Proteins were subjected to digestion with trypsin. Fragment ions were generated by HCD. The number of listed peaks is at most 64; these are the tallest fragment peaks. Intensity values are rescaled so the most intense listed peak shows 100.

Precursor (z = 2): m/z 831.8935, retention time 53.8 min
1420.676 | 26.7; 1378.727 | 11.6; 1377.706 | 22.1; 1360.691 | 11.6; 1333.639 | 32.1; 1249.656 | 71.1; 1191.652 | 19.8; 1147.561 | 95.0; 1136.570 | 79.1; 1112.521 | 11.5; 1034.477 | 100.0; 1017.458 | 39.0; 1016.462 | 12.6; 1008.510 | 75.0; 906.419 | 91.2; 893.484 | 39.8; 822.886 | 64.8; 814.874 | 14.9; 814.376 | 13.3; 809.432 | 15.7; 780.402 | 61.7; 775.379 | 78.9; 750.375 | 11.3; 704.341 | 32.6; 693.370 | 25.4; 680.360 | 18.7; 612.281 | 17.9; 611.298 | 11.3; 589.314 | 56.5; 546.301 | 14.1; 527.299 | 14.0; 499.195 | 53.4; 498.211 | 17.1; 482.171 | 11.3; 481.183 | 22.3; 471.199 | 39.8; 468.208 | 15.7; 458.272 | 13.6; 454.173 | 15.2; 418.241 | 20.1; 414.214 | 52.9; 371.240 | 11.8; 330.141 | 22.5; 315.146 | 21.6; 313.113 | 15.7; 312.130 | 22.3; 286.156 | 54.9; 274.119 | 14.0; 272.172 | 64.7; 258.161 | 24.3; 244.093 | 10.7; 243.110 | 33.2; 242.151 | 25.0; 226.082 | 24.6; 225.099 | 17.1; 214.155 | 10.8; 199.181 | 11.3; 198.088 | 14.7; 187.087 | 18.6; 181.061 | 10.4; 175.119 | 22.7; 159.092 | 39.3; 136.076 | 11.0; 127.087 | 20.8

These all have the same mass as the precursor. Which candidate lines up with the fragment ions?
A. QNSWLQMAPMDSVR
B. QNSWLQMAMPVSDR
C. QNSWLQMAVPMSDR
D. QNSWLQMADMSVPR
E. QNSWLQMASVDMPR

It's D: QNSWLQMADMSVPR.

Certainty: secure, 99%
Matched peaks: 175.12 is y1; 272.17 is y2; 371.24 is y3; 458.27 is y4; 589.31 is y5; 704.34 is y6; 775.38 is y7; 906.42 is y8; 1034.48 is y9; 1147.56 is y10; 1333.64 is y11; 1420.68 is y12; 243.11 is b2; 330.14 is b3; 1016.46 is y9-H2O; 1017.46 is y9-NH3; 225.10 is b2-H2O; 226.08 is b2-NH3; 312.13 is b3-H2O; 313.11 is b3-NH3; 498.21 is b4-H2O; 499.20 is b4-NH3; 611.30 is b5-H2O; 612.28 is b5-NH3; 822.89 is precursor-H2O(2+); 214.16 is int. LQ-CO; 242.15 is int. LQ; 274.12 is int. SW; 159.09 is imm W